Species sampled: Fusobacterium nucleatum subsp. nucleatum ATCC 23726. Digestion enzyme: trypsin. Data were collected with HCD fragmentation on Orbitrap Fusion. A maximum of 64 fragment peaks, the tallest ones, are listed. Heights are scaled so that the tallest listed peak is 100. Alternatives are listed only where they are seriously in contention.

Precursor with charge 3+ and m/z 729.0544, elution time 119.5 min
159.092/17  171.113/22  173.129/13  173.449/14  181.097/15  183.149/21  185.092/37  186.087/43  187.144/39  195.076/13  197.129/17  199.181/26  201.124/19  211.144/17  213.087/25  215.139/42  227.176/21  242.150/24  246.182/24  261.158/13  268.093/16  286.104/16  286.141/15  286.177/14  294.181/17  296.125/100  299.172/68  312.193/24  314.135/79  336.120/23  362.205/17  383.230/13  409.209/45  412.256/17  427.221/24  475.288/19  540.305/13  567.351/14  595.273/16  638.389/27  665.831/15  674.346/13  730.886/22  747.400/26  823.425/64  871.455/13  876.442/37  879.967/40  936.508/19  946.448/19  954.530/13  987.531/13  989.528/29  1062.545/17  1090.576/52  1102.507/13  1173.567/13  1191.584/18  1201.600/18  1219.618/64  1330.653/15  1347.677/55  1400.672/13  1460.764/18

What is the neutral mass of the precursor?
Using (m/z − 1.00728) × 3, the mass is 2184.141 Da.

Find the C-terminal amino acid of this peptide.
The residue is lysine (K).

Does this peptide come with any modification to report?
No, none to report.

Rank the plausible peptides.
DPTLLGQIQETIESREEVK (strong, 90%)

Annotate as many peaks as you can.
246.182	y2
747.400	y6
876.442	y7
989.528	y8
1090.576	y9
1219.618	y10
1347.677	y11
674.346	y11^2+
1460.764	y12
730.886	y12^2+
823.425	y14^2+
879.967	y15^2+
936.508	y16^2+
213.087	b2
314.135	b3
427.221	b4
540.305	b5
1201.600	y10-H2O
1330.653	y11-NH3
665.831	y11-NH3^2+
871.455	y15-NH3^2+
195.076	b2-H2O
296.125	b3-H2O
409.209	b4-H2O
185.092	a2
286.141	a3
171.113	internal-LG
186.087	internal-GQ
187.144	internal-TL-CO
197.129	internal-TL-H2O
199.181	internal-LL-CO
215.139	internal-TL
227.176	internal-LL
242.150	internal-QI
294.181	internal-PTL-H2O
299.172	internal-LGQ
312.193	internal-PTL
412.256	internal-LLGQ

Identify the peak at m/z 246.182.
The peak at m/z 246.182 is assigned to y2, which represents the last 2 residues (VK), charge 1+.